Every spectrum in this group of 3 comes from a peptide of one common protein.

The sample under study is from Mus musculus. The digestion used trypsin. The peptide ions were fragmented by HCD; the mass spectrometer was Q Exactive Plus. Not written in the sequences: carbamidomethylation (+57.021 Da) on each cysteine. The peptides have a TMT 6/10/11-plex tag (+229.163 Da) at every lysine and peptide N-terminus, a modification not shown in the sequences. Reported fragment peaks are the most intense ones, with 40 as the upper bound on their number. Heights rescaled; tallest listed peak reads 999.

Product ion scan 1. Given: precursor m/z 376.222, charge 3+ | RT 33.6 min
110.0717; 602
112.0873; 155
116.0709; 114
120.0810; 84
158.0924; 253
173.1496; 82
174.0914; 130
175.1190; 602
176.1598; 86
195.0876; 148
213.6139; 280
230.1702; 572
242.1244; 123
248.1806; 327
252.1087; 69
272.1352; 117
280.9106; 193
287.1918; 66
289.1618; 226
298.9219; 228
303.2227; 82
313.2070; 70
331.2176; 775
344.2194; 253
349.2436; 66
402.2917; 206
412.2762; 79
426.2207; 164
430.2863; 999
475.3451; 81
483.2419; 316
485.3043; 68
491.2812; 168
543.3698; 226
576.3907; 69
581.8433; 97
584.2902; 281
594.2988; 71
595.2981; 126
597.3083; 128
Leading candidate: TVLTGHNR
Certainty: 99%
Fragment annotation: 430.2863 (b2); 331.2176 (b1); 110.0717 (imm. H); 175.1190 (y1); 230.1702 (intact tag); 483.2419 (y4); 584.2902 (y5); 213.6139 (y3(2+)); 158.0924 (y1-NH3); 543.3698 (b3); 289.1618 (y2); 402.2917 (a2); 426.2207 (y3); 112.0873 (imm. R-NH3); 195.0876 (int. GH); 242.1244 (y4(2+)); 272.1352 (y2-NH3); 303.2227 (a1); 412.2762 (b2-H2O); 252.1087 (int. HN)

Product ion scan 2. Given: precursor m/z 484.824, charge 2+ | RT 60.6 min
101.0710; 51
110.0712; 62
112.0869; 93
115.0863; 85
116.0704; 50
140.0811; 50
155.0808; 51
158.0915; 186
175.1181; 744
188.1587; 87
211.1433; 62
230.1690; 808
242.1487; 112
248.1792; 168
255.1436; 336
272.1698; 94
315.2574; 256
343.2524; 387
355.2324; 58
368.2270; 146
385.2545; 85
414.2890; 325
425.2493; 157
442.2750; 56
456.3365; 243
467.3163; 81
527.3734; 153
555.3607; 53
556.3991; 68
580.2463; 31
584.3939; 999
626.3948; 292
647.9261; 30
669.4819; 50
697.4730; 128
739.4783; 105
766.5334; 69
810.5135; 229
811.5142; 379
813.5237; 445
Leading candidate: IAIGPLR
Certainty: 90%
Fragment annotation: 584.3939 (b4); 230.1690 (intact tag); 175.1181 (y1); 343.2524 (b1); 414.2890 (b2); 626.3948 (y6); 315.2574 (a1); 158.0915 (y1-NH3); 425.2493 (y4-NH3); 527.3734 (b3); 368.2270 (y3-NH3); 242.1487 (int. AIG); 112.0869 (imm. R-NH3); 385.2545 (y3); 556.3991 (a4); 211.1433 (int. PL); 442.2750 (y4); 555.3607 (y5); 155.0808 (int. GP)

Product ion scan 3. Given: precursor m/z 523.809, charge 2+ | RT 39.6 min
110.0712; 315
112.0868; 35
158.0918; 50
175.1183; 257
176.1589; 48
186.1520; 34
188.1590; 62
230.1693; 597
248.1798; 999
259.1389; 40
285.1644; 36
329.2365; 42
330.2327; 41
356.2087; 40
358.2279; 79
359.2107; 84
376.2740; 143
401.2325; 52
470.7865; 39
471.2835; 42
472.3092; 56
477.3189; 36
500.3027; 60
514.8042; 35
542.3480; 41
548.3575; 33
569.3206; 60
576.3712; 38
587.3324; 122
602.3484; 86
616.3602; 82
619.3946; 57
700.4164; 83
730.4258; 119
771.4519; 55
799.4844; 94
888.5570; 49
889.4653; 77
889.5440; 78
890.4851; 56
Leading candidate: GNVSLATR
Certainty: 99%
Fragment annotation: 230.1693 (intact tag); 175.1183 (y1); 587.3324 (b4); 700.4164 (b5); 569.3206 (b4-H2O); 500.3027 (b3); 472.3092 (a3); 771.4519 (b6); 401.2325 (b2); 158.0918 (y1-NH3); 259.1389 (y2-NH3); 514.8042 (precursor-H2O(2+)); 112.0868 (imm. R-NH3)

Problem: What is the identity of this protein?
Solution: Serine/threonine-protein kinase SMG1 (Smg1, Q8BKX6).